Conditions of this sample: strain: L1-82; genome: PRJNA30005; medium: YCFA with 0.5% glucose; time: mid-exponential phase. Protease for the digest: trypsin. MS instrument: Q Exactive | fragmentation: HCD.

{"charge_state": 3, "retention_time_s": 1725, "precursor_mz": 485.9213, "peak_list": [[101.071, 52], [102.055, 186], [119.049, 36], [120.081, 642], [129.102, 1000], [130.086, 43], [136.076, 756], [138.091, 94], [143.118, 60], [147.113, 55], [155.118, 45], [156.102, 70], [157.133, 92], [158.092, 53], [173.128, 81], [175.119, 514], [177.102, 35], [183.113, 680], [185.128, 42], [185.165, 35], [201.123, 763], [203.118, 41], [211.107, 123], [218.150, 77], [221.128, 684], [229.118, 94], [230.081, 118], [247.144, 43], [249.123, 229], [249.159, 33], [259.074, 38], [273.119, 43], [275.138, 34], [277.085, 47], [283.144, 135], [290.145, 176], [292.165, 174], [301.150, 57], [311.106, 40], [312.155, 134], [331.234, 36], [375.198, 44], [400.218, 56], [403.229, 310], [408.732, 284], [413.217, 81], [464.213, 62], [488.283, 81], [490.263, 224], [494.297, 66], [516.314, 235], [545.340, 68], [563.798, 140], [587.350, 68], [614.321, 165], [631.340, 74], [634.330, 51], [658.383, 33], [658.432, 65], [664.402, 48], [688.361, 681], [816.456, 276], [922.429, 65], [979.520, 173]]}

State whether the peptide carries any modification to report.
No modifications to list.

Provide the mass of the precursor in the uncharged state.
The expression (m/z − 1.00728) × 3 evaluates to 1454.742 Da.

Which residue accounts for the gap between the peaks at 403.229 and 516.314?
The spacing of 113.085 matches leucine or isoleucine (L/I), whose residue mass is 113.084.

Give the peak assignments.
y1 175.119 | y2 290.145 | y3 403.229 | y4 516.314 | y5 631.340 | y6 688.361 | y7 816.456 | y7++ 408.732 | y8 979.520 | y8++ 490.263 | y9++ 563.798 | y10++ 614.321 | b2 229.118 | y1-NH3 158.092 | y2-NH3 273.119 | y7-NH3++ 400.218 | b2-H2O 211.107 | b3-H2O 312.155 | b8-H2O 922.429 | a1 102.055 | a2 201.123 | TF-CO internal 221.128 | TF internal 249.123 | YK internal 292.165 | KGD internal 301.150 | YKGD internal 464.213 | imm. F 120.081 | imm. Y 136.076

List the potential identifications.
1. EVTFYKGDILDR, high
Another precursor seems to contribute: GHTAPGLYAVLAER (3+, m/z 485.60): y3 375.198 | y4 488.283 | y5 587.350 | b7 634.330 | y6 658.383